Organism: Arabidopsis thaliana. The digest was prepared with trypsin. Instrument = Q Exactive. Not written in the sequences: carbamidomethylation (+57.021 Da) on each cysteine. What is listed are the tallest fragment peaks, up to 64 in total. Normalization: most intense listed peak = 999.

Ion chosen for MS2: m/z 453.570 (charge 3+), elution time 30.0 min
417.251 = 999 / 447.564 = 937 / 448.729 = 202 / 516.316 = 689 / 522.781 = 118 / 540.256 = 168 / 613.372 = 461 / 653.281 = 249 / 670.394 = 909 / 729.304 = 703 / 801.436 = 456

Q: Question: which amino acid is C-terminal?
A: The residue is arginine (R).

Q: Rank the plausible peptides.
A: QWDKMGPVLER
Conf.: 99%
Competing matches: none in contention

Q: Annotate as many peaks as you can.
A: 417.25 = y3, 447.56 = p-H2O+++, 516.32 = y4, 522.78 = y9++, 540.26 = b4-H2O, 613.37 = y5, 670.39 = y6, 729.30 = b6-NH3, 801.44 = y7

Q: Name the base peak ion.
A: The ion observed at m/z 417.251 is y3. It represents the last 3 residues (LER), charge 1+.